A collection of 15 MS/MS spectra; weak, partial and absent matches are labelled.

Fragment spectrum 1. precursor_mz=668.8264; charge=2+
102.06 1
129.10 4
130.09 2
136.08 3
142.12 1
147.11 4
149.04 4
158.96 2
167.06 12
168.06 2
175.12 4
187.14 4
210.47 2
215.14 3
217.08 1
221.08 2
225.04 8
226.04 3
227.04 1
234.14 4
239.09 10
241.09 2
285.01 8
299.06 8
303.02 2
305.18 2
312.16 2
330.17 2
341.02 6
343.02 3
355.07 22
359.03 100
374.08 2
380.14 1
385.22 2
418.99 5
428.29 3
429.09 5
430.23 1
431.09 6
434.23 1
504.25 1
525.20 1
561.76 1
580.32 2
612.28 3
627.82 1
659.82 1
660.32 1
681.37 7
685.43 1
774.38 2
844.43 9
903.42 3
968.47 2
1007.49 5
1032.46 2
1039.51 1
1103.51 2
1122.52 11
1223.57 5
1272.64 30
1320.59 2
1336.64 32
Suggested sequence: RIDEM(ox)IEEASK
Posterior probability: 0.90
Labelled peaks:
parent	1336.64
y2	234.14
y1-H2O	129.10
y1	147.11
b7	903.42
b8-CH4SO	968.47
y3	305.18
b8	1032.46
y6-NH3++	330.17
b9	1103.51
y1-NH3	130.09
b6	774.38
b3	385.22
immonium E	102.06
parent-NH3++	660.32
b9-CH4SO	1039.51
y4	434.23
parent-H2O++	659.82

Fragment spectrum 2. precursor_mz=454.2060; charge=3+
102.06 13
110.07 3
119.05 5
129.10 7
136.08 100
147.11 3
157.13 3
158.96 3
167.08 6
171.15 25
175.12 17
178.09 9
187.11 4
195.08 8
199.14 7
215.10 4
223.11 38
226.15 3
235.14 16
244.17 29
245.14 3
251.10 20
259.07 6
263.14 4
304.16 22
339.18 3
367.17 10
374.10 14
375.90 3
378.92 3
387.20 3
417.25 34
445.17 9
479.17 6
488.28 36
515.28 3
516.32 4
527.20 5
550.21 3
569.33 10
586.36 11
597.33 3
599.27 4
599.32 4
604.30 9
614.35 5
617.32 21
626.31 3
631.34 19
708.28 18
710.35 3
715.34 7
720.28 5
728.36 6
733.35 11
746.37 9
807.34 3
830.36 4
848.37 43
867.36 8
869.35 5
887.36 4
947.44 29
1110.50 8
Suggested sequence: YSYVDEDGERK
Posterior probability: 0.99
Labelled peaks:
immonium Y	136.08
y7	848.37
a2	223.11
y8	947.44
b2	251.10
immonium E	102.06
y6	733.35
y6++	367.17
y5	604.30
y9	1110.50
y6-H2O	715.34
y1-H2O	129.10
y10++	599.27
y7-H2O	830.36
y4++	245.14
y1	147.11

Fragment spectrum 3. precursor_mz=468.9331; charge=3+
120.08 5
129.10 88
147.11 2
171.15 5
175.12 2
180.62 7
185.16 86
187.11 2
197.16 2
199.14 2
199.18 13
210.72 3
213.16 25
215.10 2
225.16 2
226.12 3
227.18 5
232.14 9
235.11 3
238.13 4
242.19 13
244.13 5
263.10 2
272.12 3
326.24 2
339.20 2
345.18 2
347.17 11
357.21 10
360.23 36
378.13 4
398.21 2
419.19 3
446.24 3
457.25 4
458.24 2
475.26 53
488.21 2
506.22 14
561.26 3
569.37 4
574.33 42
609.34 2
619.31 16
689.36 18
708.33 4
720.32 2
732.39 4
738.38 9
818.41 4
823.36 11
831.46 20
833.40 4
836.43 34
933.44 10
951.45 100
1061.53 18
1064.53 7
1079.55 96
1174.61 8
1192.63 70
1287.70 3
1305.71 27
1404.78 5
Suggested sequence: VIIKDFDVDGRK
Posterior probability: 0.99
Labelled peaks:
y8	951.45
y9	1079.55
y1-H2O	129.10
a2	185.16
y10	1192.63
y4	475.26
y5	574.33
y3	360.23
y7	836.43
y11	1305.71
b2	213.16
b7	831.46
y6	689.36
y9-H2O	1061.53
internal-KDFD	506.22
internal-II-CO	199.18
internal-IK	242.19
internal-IKD	357.21
y8-H2O	933.44
y10-H2O	1174.61
y3++	180.62
parent	1404.78
internal-KD	244.13
immonium F	120.08
internal-II	227.18
y7-H2O	818.41
y4++	238.13
y4-H2O	457.25
internal-DFD	378.13
b5	569.37
internal-VDG	272.12
internal-DF-CO	235.11
y11-H2O	1287.70
internal-DF	263.10
internal-DV-CO	187.11
b3	326.24
internal-DV	215.10
y6++	345.18
y10+++	398.21
y4-NH3	458.24
y1	147.11

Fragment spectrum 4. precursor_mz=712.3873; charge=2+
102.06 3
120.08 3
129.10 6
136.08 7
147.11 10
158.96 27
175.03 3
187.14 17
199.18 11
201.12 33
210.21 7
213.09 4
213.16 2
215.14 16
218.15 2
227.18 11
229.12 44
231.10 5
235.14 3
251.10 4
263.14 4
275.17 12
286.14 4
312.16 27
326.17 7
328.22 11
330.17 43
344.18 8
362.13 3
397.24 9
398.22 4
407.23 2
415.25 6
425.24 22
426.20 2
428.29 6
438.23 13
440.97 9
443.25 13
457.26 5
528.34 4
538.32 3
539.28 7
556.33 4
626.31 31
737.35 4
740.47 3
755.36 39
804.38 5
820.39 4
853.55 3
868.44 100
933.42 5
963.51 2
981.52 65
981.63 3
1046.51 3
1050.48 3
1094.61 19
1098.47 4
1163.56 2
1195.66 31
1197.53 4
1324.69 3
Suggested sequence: VETLIIESTYGAK
Posterior probability: 0.99
Labelled peaks:
y8	868.44
y9	981.52
b2	229.12
b3	330.17
y7	755.36
a2	201.12
y11	1195.66
y6	626.31
b3-H2O	312.16
b4-H2O	425.24
y10	1094.61
internal-TL-CO	187.14
internal-TL	215.14
y4	438.23
b4	443.25
y3	275.17
internal-LI-CO	199.18
internal-LI	227.18
internal-TLI	328.22
y1	147.11
internal-ETL	344.18
y5	539.28
immonium Y	136.08
internal-ETL-H2O	326.17
y1-H2O	129.10
a4	415.25
internal-ET	231.10
internal-ETLI	457.26
b5	556.33
a5	528.34
internal-ET-H2O	213.09
y7-H2O	737.35
immonium E	102.06
b5-H2O	538.32
y12	1324.69
y2	218.15
y9-H2O	963.51

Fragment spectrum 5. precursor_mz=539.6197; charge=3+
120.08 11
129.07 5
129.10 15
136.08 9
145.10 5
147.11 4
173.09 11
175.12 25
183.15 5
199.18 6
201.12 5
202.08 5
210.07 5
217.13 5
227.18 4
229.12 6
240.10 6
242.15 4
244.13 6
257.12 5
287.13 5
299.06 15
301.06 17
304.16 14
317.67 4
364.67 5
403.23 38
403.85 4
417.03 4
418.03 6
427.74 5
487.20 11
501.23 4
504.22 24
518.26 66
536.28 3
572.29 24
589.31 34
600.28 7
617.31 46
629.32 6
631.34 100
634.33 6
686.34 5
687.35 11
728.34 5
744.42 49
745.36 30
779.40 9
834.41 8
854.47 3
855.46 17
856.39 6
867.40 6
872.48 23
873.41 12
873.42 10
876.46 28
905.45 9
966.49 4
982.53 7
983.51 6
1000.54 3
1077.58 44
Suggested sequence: KNM(ox)NIQQLLDVER
Posterior probability: 0.99
Labelled peaks:
y5	631.34
y4	518.26
y6	744.42
b5	617.31
y3	403.23
a5	589.31
b6	745.36
y1	175.12
b4	504.22
y7	872.48
y7-NH3	855.46
y2	304.16
b4-NH3	487.20
b7	873.42
b5-NH3	600.28
y8-H2O	982.53
internal-LL-CO	199.18
b7-NH3	856.39
y8-NH3	983.51
internal-LD	229.12
internal-QQ	257.12
y7-H2O++	427.74
b6-NH3	728.34
y2-NH3	287.13
b6-NH3++	364.67
internal-LD-CO	201.12
internal-LL	227.18
y4-NH3	501.23
internal-IQ	242.15
y7-H2O	854.47
y8	1000.54

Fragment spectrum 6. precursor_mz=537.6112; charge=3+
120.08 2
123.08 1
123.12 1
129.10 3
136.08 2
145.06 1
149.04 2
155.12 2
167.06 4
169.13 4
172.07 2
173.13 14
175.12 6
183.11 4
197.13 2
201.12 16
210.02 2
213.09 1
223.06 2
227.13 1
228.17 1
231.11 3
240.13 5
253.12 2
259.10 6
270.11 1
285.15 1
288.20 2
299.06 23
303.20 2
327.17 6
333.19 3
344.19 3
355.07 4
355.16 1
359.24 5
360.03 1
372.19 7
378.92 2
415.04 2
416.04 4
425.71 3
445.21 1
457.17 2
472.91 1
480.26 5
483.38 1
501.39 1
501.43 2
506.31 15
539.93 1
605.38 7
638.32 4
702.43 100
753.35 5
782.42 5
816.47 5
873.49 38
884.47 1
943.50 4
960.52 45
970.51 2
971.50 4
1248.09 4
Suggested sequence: VKIEYAGPDGTFGTR
Posterior probability: 0.90
Labelled peaks:
y1	175.12
y4	480.26
y7	753.35
y6	638.32
y3	333.19
y8++	425.71
immonium F	120.08
immonium Y	136.08
y9-H2O++	445.21
b2	228.17

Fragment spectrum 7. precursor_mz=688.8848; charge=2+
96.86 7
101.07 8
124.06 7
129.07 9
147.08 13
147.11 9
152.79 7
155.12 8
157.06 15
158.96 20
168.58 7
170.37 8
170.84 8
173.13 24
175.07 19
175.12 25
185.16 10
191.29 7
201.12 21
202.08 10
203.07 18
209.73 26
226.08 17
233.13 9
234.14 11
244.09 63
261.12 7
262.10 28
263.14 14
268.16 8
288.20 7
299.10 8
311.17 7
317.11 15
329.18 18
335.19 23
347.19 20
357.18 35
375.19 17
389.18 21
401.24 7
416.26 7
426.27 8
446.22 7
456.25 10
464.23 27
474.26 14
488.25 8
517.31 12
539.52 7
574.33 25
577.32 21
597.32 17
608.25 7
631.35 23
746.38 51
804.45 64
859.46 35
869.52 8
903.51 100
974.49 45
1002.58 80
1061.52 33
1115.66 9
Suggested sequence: SSSIVVNLIETSK
Posterior probability: 0.99
Labelled peaks:
y8	903.51
y9	1002.58
y7	804.45
b3-H2O	244.09
b4-H2O	357.18
b3	262.10
y4	464.23
internal-SI-CO	173.13
y3	335.19
internal-SI	201.12
y5	577.32
a4	347.19
b2	175.07
b4	375.19
b2-H2O	157.06
b5	474.26
a2	147.08
y2	234.14
b5-H2O	456.25
y10	1115.66
y1	147.11
internal-IVVN	426.27
y4-H2O	446.22

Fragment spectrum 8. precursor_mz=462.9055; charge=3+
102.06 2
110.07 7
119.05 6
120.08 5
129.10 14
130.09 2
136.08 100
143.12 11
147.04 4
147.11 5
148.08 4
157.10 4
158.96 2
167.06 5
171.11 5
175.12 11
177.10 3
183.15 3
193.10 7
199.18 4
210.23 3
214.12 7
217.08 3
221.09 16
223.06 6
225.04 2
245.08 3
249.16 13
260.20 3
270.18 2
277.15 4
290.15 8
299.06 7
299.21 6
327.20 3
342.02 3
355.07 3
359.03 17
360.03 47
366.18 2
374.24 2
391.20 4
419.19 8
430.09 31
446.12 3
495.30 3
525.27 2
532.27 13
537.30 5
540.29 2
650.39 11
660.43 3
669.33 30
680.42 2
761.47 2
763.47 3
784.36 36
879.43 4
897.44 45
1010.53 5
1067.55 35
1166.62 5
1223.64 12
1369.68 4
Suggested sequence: YGVGIIDHIEDR
Posterior probability: 0.99
Labelled peaks:
immonium Y	136.08
y7	897.44
y6	784.36
y9	1067.55
y5	669.33
b2	221.09
internal-GV-CO	129.10
y4	532.27
y11	1223.64
y1	175.12
internal-GI-CO	143.12
y3	419.19
y2	290.15
internal-GVG	214.12
immonium H	110.07
a2	193.10
y10	1166.62
y8	1010.53
internal-GI	171.11
y7-H2O	879.43
internal-GV	157.10
internal-ED	245.08
internal-GVGI	327.20
internal-ED-CO	217.08
internal-VGI	270.18
immonium E	102.06
internal-IDH	366.18
y9-H2O++	525.27

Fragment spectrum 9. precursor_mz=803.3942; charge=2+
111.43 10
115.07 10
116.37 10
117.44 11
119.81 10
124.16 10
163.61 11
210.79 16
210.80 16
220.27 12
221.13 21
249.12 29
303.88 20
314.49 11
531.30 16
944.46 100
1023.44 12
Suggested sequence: TFINWPSNDWLGR
Posterior probability: 0.90
Labelled peaks:
y8	944.46
b2	249.12
a2	221.13
y4	531.30

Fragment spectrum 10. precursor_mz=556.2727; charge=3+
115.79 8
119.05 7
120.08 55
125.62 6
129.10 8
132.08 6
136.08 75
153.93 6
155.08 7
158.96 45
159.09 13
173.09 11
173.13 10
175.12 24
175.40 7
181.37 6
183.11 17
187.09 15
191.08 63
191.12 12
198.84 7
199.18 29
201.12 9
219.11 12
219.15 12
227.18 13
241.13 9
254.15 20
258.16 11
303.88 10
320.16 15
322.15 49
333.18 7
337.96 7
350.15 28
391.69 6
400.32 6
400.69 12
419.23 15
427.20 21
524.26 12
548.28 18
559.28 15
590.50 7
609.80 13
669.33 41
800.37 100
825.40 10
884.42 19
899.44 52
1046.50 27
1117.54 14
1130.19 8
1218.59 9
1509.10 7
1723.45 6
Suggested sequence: YWVTAFVMLEHDR
Posterior probability: 0.99
Labelled peaks:
y6	800.37
immonium Y	136.08
immonium F	120.08
y7	899.44
a2	322.15
y5	669.33
b2	350.15
y8	1046.50
y1	175.12
y3	427.20
internal-VT-H2O	183.11
internal-VTAF	419.23
internal-TAF	320.16
y9++	559.28
y9	1117.54
immonium W	159.09
y10++	609.80
internal-AF	219.11
y6++	400.69
internal-AF-CO	191.12
internal-TA	173.09
internal-VT-CO	173.13
internal-VT	201.12
y10	1218.59
internal-TA-H2O	155.08

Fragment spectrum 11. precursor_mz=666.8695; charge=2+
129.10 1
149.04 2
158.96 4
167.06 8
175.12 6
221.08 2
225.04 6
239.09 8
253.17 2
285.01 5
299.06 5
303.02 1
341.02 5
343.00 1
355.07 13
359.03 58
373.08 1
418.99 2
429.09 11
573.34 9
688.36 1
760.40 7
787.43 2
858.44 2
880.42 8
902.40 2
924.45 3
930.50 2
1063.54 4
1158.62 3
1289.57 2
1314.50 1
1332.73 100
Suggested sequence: IRFEVDGIVER
Posterior probability: 0.90
Labelled peaks:
parent	1332.73
y5	573.34
b6	760.40
y1	175.12
y9	1063.54
b10	1158.62
b2-NH3	253.17
b8	930.50
y7	787.43
y6	688.36

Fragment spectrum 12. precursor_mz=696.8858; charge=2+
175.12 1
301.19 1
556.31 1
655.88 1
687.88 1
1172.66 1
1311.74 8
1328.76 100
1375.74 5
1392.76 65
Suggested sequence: RSSVVAVTTGLM(ox)R
Posterior probability: 0.60
Labelled peaks:
parent	1392.76
y1	175.12
parent-H2O++	687.88
y12-CH4SO	1172.66

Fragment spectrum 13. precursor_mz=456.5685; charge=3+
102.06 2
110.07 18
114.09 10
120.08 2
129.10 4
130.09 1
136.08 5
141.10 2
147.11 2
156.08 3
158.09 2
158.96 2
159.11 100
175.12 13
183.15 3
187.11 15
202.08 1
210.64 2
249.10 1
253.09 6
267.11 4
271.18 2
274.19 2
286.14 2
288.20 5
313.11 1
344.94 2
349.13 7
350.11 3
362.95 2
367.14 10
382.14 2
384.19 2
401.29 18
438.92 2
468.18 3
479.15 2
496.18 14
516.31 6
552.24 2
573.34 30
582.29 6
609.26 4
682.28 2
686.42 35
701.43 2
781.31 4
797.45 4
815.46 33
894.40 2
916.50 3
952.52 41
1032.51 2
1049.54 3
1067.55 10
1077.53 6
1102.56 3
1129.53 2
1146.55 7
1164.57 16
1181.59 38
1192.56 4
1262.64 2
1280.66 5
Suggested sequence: SVNDHELGDIIR
Posterior probability: 0.99
Labelled peaks:
a2	159.11
y8	952.52
y10	1181.59
y6	686.42
y7	815.46
y5	573.34
y3	401.29
immonium H	110.07
y10-NH3	1164.57
b2	187.11
internal-NDHE	496.18
y1	175.12
y9	1067.55
internal-NDH	367.14
internal-DH	253.09
y4	516.31
y10-H2O++	582.29
y2	288.20
y11	1280.66
internal-HE	267.11
y7-H2O	797.45
y9-H2O	1049.54
internal-DHE	382.14
b6	682.28
y1-NH3	158.09
y2-NH3	271.18
immonium E	102.06
y11-H2O	1262.64
internal-LGD	286.14
internal-HE-H2O	249.10

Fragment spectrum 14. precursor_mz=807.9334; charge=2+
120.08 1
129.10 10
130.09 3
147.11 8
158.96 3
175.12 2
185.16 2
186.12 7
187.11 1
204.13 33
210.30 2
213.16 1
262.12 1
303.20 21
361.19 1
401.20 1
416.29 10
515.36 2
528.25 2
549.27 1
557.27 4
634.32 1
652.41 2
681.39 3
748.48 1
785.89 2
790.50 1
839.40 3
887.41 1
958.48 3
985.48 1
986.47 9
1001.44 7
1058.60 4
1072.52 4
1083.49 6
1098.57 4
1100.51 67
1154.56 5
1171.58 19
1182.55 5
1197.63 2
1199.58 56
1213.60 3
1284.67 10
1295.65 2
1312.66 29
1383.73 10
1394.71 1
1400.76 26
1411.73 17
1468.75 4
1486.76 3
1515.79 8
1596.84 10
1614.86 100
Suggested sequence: VDGERPANFNVLVGK
Posterior probability: 0.99
Labelled peaks:
parent	1614.86
b10	1100.51
b11	1199.58
y2	204.13
b12	1312.66
y13	1400.76
y3	303.20
a11	1171.58
b13	1411.73
y4	416.29
y13-NH3	1383.73
a12	1284.67
y1-H2O	129.10
b9	986.47
y1	147.11
y14	1515.79
y2-H2O	186.12
b10-NH3	1083.49
b11-NH3	1182.55
b14	1468.75
y10	1058.60
b5	557.27
a10	1072.52
a9	958.48
y1-NH3	130.09
b8	839.40
y5	515.36
internal-VL-CO	185.16
b12-NH3	1295.65
internal-NF	262.12
internal-VL	213.16
immonium F	120.08
a2	187.11
internal-FNV	361.19
b13-NH3	1394.71

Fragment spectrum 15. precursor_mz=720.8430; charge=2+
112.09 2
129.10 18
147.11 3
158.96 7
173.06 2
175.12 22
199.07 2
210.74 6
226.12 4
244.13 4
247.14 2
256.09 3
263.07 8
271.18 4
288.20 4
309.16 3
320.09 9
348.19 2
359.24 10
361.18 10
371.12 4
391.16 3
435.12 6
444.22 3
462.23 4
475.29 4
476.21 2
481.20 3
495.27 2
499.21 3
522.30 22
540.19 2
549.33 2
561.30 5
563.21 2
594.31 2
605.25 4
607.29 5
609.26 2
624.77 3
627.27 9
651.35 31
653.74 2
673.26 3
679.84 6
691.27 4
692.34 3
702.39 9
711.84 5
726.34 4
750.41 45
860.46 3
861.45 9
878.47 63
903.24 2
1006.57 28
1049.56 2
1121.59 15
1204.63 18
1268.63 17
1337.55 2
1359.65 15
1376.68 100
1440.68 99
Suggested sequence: GDM(ox)DKQVEYALR
Posterior probability: 0.99
Labelled peaks:
parent	1440.68
y7	878.47
y6	750.41
y5	651.35
y8	1006.57
y4	522.30
y1	175.12
y10-CH4SO	1204.63
y10	1268.63
y9	1121.59
y3	359.24
b6-CH4SO	627.27
b3	320.09
y7-NH3	861.45
internal-DM(ox)	263.07
b4	435.12
y9++	561.30
parent-H2O++	711.84
internal-DK	244.13
b4-CH4SO	371.12
y2	288.20
b6	691.27
y2-NH3	271.18
b7-CH4SO	726.34
y7-H2O	860.46
internal-M(ox)DK	391.16
b5-CH4SO	499.21
b3-CH4SO	256.09
b6-H2O	673.26
y11++	692.34
b2	173.06
internal-YAL	348.19
y8-NH3++	495.27
b5	563.21
immonium R-NH3	112.09

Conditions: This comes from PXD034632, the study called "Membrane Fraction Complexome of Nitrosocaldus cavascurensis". Material from Candidatus Nitrosocaldus cavascurensis was analysed. The study investigates the subunit composition of the archaeal ammonia monooxygenase (AMO) complex using blue-native PAGE complexome profiling of membrane protein complexes. This dataset covers the thermophilic ammonia-oxidizing archaeon Nitrosocaldus cavascurensis, grown as a bioreactor batch culture; selected gel bands from one membrane preparation were analysed by mass spectrometry. Protein digestion was performed with trypsin. The peptides were measured on Q Exactive HF. These are deconvoluted peaks, so an ion of higher charge, the precursor included, can appear at its 1+ m/z.